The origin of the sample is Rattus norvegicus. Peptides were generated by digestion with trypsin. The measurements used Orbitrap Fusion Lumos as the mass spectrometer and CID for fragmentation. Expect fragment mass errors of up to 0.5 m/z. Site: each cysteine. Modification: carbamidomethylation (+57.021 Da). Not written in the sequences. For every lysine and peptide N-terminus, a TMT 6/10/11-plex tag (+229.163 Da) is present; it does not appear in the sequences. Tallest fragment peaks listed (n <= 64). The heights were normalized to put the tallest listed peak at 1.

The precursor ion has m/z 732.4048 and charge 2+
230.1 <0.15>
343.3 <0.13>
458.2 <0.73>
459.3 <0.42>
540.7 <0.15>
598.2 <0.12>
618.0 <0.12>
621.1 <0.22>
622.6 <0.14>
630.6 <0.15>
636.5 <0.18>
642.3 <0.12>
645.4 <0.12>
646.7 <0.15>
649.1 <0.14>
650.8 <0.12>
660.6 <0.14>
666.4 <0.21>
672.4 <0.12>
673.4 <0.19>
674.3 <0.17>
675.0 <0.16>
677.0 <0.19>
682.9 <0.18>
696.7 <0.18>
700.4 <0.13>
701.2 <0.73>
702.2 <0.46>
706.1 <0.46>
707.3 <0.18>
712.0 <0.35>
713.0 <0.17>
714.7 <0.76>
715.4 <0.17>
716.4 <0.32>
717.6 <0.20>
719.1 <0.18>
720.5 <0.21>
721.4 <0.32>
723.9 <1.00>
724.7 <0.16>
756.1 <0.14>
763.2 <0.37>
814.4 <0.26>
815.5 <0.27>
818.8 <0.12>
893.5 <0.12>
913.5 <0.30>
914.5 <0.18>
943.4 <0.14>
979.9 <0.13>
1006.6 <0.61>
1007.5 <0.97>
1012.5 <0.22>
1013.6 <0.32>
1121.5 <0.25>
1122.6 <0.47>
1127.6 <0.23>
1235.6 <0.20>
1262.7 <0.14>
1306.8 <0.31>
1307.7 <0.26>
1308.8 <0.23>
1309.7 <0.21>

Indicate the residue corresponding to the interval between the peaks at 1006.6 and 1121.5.
The spacing of 114.9 matches aspartate (D), whose residue mass is 115.0.

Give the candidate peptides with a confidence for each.
1. LDGGELVVNYR | very high, 99%

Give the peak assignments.
343.3 is b1, 458.2 is b2, 701.2 is b5, 763.2 is y6, 814.4 is b6, 913.5 is b7, 914.5 is b7+i, 1006.6 is y9, 1012.5 is b8, 1121.5 is y10

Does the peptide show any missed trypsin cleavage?
The peptide contains none.